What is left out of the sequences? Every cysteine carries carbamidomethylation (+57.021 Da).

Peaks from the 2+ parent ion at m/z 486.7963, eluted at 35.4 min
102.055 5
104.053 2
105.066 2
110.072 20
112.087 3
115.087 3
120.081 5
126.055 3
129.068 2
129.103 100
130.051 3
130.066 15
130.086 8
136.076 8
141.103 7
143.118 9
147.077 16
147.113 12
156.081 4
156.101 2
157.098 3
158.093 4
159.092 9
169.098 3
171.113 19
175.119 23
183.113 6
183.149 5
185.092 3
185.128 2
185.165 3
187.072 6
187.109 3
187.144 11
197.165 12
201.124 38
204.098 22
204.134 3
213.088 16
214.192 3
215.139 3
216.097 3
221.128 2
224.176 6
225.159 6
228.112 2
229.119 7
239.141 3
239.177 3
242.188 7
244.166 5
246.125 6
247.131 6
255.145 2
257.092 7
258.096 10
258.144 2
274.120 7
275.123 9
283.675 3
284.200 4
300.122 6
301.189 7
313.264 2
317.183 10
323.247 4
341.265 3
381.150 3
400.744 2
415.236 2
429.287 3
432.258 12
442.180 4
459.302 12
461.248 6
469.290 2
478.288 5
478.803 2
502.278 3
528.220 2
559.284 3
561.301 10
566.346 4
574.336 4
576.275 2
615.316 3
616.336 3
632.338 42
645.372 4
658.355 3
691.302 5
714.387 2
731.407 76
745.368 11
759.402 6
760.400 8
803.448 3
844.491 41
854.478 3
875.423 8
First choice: KLVAESGLR [0.99]
Modified residues: none
Theoretical neutral mass: 971.5764 Da
Explained intensity: 31%
Residues whose order the peaks leave open: S6-L8
Fragment matches:
175.119  y1
432.258  y4
561.301  y5
632.338  y6
731.407  y7
844.491  y8
242.188  b2
158.093  y1-NH3
415.236  y4-NH3
615.316  y6-NH3
714.387  y7-NH3
224.176  b2-H2O
225.159  b2-NH3
323.247  b3-H2O
214.192  a2
313.264  a3
478.288  precursor-NH3²⁺
258.144  int. SGL
284.200  int. LVA
102.055  immonium E
112.087  immonium R-NH3

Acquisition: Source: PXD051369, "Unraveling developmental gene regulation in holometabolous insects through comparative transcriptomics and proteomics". The sample derives from Bombyx mori. Experimental condition: material: whole animal; time: pupa, day 3 post-pupation; stage: pupa. Proteolysis: trypsin. Instrument = Orbitrap Exploris 480; fragmentation = HCD.